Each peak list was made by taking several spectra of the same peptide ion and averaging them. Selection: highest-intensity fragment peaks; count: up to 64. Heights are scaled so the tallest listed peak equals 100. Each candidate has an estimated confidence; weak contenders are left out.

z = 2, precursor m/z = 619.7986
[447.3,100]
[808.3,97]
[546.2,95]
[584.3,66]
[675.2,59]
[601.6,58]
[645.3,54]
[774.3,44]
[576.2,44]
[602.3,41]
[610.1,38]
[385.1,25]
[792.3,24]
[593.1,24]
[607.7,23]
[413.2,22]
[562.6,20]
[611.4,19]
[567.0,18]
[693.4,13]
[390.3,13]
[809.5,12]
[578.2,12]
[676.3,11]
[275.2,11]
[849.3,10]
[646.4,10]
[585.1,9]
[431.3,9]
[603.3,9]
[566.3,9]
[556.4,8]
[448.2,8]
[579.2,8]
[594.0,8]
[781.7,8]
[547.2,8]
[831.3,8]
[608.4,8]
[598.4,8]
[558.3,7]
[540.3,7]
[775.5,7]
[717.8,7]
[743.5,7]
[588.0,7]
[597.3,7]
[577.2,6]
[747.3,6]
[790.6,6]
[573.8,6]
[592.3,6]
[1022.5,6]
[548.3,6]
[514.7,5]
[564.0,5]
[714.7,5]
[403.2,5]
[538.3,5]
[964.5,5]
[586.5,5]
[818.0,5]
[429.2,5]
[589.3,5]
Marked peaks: 275.2 -> y2 +QK | 390.3 -> y3 +D | 447.3 -> y4 +G | 546.2 -> y5 +V | 645.3 -> y6 +V | 808.3 -> y7 +Y | 1022.5 -> y9 +DV | 431.3 -> b4 | 693.4 -> b6 +YV | 792.3 -> b7 +V | 849.3 -> b8 +G | 964.5 -> b9 +D | 429.2 -> y4-H2O | 413.2 -> b4-H2O | 576.2 -> b5-H2O | 675.2 -> b6-H2O | 774.3 -> b7-H2O | 831.3 -> b8-H2O | 403.2 -> a4 | 448.2 -> y4+i | 547.2 -> y5+i | 577.2 -> b5-H2O+i | 646.4 -> y6+i | 676.3 -> b6-H2O+i
Plausible peptides:
- ESDVYVVGDQK, probability 99%
Modifications: none; Share of listed intensity explained: 55%; Bonds covered: 7 of 10; Species: Schizosaccharomyces pombe

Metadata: Sample species: Schizosaccharomyces pombe. Fragment ions were generated by CID. The fragment scans are low resolution (about ±0.5 m/z).